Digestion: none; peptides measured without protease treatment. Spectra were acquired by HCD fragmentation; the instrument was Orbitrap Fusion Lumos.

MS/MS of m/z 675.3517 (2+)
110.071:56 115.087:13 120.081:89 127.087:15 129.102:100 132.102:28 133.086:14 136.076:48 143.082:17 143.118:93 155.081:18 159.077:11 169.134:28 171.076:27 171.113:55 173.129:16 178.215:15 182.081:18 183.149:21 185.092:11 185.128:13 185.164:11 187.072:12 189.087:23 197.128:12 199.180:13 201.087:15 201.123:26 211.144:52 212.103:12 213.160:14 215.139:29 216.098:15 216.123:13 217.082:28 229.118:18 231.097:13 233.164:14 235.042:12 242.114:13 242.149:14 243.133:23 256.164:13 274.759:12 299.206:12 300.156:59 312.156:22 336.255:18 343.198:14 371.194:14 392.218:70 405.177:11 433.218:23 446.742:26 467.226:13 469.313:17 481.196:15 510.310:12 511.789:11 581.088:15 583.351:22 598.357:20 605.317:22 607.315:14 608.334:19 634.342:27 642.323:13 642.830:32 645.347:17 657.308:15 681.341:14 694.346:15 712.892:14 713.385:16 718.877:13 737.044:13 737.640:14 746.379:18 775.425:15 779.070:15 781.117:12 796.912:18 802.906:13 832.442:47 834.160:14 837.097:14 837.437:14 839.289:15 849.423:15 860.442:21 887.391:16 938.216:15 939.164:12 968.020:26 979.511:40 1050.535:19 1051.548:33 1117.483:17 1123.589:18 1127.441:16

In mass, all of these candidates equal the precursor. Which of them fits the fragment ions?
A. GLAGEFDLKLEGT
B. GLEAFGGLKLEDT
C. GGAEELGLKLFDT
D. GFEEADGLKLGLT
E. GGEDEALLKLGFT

Choice B (GLEAFGGLKLEDT).

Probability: 99%
Fragment assignments: imm. F 120.081, a2 143.118, b2 171.113, y2-H2O 217.082, int GLK 299.206, b3 300.156, a4 343.198, b4 371.194, int EAFG 405.177, y5 605.317, b12-NH3^2 607.315, y7 775.425, y8 832.442, y9 979.511